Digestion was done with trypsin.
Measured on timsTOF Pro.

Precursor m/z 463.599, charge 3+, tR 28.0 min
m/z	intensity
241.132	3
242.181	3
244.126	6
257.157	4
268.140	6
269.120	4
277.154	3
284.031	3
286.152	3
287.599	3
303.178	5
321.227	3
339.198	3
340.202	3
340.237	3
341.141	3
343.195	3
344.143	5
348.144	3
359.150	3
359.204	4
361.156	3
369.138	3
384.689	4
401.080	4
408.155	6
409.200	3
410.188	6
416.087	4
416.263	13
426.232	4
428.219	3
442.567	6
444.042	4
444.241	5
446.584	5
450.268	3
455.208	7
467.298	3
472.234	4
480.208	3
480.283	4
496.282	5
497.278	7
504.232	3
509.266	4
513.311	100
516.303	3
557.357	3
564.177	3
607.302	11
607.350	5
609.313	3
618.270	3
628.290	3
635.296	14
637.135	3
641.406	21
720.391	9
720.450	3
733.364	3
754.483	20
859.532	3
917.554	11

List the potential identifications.
KDDLYLKPIQR
Est. probability: 0.95

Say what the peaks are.
int(LK) (242.181) | b2 (244.126) | y4++ (257.157) | y2-NH3 (286.152) | y2 (303.178) | int(PIQ) (339.198) | b3-H2O (341.141) | int(DDL) (344.143) | b3 (359.150) | y3 (416.263) | a4 (444.241) | b4-NH3 (455.208) | b4 (472.234) | y4-NH3 (496.282) | y4 (513.311) | a5 (607.302) | b5-NH3 (618.270) | b5 (635.296) | y5 (641.406) | y6 (754.483) | y7 (917.554)

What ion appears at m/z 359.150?
The ion b3 gives the peak at m/z 359.150; it corresponds to the first 3 residues (KDD), charge 1+.

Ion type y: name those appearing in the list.
y2, y3, y4, y5, y6 and y7.